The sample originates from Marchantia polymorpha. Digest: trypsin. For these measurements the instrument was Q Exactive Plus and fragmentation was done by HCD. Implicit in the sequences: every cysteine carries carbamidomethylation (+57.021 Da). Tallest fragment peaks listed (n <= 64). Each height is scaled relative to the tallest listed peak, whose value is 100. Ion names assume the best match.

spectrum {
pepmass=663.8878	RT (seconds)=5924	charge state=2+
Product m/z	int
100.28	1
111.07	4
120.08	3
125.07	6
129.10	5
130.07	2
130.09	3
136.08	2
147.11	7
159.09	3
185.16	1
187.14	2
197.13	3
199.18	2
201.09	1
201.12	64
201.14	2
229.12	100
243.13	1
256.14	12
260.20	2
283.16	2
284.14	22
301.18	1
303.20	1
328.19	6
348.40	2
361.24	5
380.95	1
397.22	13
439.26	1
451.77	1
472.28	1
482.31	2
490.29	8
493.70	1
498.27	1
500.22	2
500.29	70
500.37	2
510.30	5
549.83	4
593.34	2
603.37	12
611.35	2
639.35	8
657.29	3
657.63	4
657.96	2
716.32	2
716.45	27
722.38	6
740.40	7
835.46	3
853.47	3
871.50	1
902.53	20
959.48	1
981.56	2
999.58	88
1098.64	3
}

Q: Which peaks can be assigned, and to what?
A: 129.10: y_1-H2O, 130.09: y_1-NH3, 147.11: y_1, 159.09: immonium W, 197.13: VP internal, 201.12: a_2, 229.12: b_2, 243.13: LE internal, 256.14: PW-CO internal, 260.20: y_2, 284.14: PW internal, 328.19: b_3, 361.24: y_3, 397.22: PWL internal, 472.28: y_4-H2O, 490.29: y_4, 500.29: y_8++, 510.30: PWLL internal, 549.83: y_9++, 603.37: y_5, 639.35: PWLLE internal, 716.45: y_6, 740.40: PWLLET internal, 902.53: y_7, 981.56: y_8-H2O, 999.58: y_8

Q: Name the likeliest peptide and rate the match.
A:
  DLVPWLLETLK - high